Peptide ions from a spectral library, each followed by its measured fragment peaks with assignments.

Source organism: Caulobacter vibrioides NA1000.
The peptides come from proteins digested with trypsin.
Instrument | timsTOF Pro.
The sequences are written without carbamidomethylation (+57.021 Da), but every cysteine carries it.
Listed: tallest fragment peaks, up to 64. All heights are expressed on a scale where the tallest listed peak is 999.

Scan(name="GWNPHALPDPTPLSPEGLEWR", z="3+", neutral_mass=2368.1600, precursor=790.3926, msms=[(252.145,10),(270.143,10),(284.123,16,"internal PEG"),(298.174,67,"internal PLS"),(312.183,15),(361.197,25,"y2"),(486.230,14,"b9-NH3(2+)"),(490.248,11,"y3"),(524.272,16,"internal PLSPE"),(533.286,18),(535.263,10,"y9-NH3(2+)"),(562.267,10),(562.766,14),(575.241,11,"b5-NH3"),(579.786,36),(583.302,54,"y10-H2O(2+)"),(585.784,20),(592.288,10),(595.293,15),(597.781,12),(606.802,13),(619.810,15),(620.301,45),(633.310,19,"b12-H2O(2+)"),(633.810,20,"b12-NH3(2+)"),(638.346,11),(660.327,11),(660.345,27,"y5"),(663.301,44,"b6"),(666.312,14),(669.346,35),(690.357,45),(708.364,12),(720.345,11),(720.364,12),(733.851,14,"b14-NH3(2+)"),(776.386,118,"b7"),(822.412,21),(829.424,12),(886.440,465,"y7"),(915.461,12),(973.475,275,"y8"),(988.460,186,"b9"),(1007.012,11),(1055.016,12,"y19-NH3(2+)"),(1085.510,94,"b10"),(1086.553,28,"y9"),(1086.577,14),(1141.542,111),(1159.569,54),(1168.552,76,"b11-H2O"),(1170.557,15),(1183.610,999,"y10"),(1186.563,330,"b11"),(1188.601,12),(1283.629,29,"b12"),(1396.697,55,"b13"),(1455.743,38,"a14"),(1483.736,140,"b14"),(1593.794,26,"y14"),(2126.050,21,"y19"),(2351.155,207),(2369.162,43,"parent")])
Assignment confidence: 99%